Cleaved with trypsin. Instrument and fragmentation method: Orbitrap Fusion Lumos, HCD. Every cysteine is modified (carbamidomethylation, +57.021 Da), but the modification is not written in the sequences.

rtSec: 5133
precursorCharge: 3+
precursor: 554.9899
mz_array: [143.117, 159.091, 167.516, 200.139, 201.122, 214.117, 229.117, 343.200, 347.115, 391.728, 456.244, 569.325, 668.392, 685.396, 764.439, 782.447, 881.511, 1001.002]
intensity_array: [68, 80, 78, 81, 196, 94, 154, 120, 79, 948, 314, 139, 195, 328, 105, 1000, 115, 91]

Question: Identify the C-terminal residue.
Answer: Arginine, written R.

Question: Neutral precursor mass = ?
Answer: 1661.948 Da, obtained as 3 × (m/z − 1.00728).

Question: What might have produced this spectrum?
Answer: DIQVIVNVPPTIQAR (0.99)

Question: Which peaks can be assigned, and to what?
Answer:
201.122,a2+
214.117,internal-VN
229.117,b2+
343.200,y6++
391.728,y7++
456.244,b4+
569.325,b5+
668.392,b6+
685.396,y6+
782.447,b7+
881.511,b8+

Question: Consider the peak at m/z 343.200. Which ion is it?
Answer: Assignment for m/z 343.200: y6++, i.e. the last 6 residues (PTIQAR), charge 2+.

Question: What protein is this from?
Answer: Neural cell adhesion molecule 1 (NCAM1, P13591), residues 203 to 217.

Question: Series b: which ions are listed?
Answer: b2, b4, b5, b6, b7 and b8.

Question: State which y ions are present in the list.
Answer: y6 and y7.